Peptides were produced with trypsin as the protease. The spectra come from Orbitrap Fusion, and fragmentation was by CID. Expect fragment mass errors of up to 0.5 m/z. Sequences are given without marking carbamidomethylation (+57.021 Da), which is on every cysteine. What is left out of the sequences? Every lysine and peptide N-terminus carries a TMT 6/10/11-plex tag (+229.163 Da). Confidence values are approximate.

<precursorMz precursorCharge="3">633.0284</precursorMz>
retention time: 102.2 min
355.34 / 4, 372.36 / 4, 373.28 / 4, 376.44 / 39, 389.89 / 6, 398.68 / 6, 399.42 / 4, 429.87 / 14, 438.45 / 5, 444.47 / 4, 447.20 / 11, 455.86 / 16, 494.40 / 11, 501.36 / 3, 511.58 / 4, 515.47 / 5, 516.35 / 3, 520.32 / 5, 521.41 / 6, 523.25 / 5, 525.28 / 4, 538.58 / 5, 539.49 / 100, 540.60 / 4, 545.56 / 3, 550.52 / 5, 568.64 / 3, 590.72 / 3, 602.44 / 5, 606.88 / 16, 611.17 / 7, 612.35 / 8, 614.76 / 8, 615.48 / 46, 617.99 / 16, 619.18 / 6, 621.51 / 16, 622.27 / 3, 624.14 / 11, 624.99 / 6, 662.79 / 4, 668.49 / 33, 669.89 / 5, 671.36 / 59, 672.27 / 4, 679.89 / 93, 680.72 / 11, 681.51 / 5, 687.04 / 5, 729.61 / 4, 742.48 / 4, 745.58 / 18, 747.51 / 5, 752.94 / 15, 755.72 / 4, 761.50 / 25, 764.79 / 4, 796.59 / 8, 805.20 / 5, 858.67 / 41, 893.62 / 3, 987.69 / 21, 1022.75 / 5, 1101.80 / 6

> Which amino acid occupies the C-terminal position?
Lysine, i.e. K.

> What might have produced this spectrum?
TITSLIENQEYK - confident

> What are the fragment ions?
376.44: y1
539.49: y2
668.49: y3
796.59: y4
455.86: y5^2
444.47: b2
545.56: b3
745.58: b5
858.67: b6
429.87: b6^2
987.69: b7
494.40: b7^2
1101.80: b8
615.48: b9^2
679.89: b10^2
761.50: b11^2
521.41: y2-18
893.62: y5-17
540.60: y2 iso1

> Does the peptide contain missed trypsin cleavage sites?
Missed cleavages: none.

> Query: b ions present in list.
b2, b3, b5, b6, b7, b8, b9, b10 and b11.